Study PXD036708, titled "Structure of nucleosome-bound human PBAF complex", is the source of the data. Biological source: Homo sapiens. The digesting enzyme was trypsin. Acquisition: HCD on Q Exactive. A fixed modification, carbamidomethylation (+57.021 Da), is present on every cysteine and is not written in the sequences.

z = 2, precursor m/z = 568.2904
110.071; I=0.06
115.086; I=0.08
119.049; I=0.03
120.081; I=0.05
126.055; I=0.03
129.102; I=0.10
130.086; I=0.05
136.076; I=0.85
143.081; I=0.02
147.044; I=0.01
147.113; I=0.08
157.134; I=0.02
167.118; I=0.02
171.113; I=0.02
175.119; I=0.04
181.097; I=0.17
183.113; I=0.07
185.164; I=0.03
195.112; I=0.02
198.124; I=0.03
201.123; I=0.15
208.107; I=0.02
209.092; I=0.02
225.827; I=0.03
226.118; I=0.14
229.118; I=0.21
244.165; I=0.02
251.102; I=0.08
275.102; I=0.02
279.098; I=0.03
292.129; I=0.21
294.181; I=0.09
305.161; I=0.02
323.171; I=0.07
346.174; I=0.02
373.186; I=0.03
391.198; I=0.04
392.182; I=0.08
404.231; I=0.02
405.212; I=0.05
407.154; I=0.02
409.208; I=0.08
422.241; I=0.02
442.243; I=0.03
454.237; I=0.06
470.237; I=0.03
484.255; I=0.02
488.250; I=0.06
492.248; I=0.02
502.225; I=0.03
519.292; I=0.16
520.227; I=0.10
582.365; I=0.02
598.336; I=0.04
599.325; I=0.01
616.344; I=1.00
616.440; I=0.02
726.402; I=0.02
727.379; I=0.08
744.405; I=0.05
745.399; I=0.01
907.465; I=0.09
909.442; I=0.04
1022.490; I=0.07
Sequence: LDYQPPQFK
Probability: 99%
Mods: none
Theoretical neutral mass: 1134.5710 Da
Precursor mass error: -4.1 ppm
Bonds covered: 8 of 8
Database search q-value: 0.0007
Observed mass: 1134.566 Da
Order not fixed by the main ion series: none
Annotation: F immonium (120.081), y1-H2O (129.102), y1-NH3 (130.086), Y immonium (136.076), y1 (147.113), PP-CO internal (167.118), PP internal (195.112), QP-CO internal (198.124), a2 (201.123), QP internal (226.118), b2 (229.118), DY-CO internal (251.102), DY internal (279.098), YQ internal (292.129), y2 (294.181), QPP internal (323.171), PQF internal (373.186), b3 (392.182), y3-H2O (404.231), y3-NH3 (405.212), DYQ internal (407.154), y3 (422.241), y7^2 (454.237), PPQF internal (470.237), b4-H2O (502.225), y4 (519.292), y5 (616.344), y6-NH3 (727.379), y6 (744.405), y7 (907.465), y8 (1022.490)